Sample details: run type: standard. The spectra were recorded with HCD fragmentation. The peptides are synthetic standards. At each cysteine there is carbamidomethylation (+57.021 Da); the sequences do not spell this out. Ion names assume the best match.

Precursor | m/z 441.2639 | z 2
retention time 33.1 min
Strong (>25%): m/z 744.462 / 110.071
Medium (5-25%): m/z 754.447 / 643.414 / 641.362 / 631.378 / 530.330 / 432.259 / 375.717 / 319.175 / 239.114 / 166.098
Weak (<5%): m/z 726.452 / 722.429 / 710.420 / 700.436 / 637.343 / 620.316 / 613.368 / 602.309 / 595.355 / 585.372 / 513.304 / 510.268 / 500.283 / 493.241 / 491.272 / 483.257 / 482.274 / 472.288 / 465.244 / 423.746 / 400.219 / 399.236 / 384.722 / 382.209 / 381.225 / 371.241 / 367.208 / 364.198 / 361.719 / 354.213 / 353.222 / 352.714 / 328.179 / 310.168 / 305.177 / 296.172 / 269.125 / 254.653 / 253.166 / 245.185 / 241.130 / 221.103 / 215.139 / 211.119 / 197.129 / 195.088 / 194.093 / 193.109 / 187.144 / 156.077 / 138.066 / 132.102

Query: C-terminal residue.
Leucine or isoleucine, i.e. L/I.

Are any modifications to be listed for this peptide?
Negative.

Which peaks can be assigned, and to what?
- y1 +L, 132.102
- y2 +L, 245.185
- y4 +RE, 530.330
- y5 +I, 643.414
- y6 +T, 744.462
- b2 +HT, 239.114
- b4 2+ +IR, 254.653
- b5 +E, 637.343
- b5 2+, 319.175
- b6 2+ +L, 375.717
- y4-NH3, 513.304
- y6-H2O, 726.452
- b2-H2O, 221.103
- b4-NH3, 491.272
- b5-NH3, 620.316
- b5-H2O 2+, 310.168
- b6-NH3 2+, 367.208
- a2, 211.119
- precursor-H2O 2+, 432.259
- internal TI-CO, 187.144
- internal TI-H2O, 197.129
- internal TI, 215.139
- internal TIR, 371.241
- internal IRE-H2O, 381.225
- internal IRE, 399.236
- internal TIRE, 500.283
- imm(H), 110.071

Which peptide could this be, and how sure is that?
{"HTIRELL": "confident"}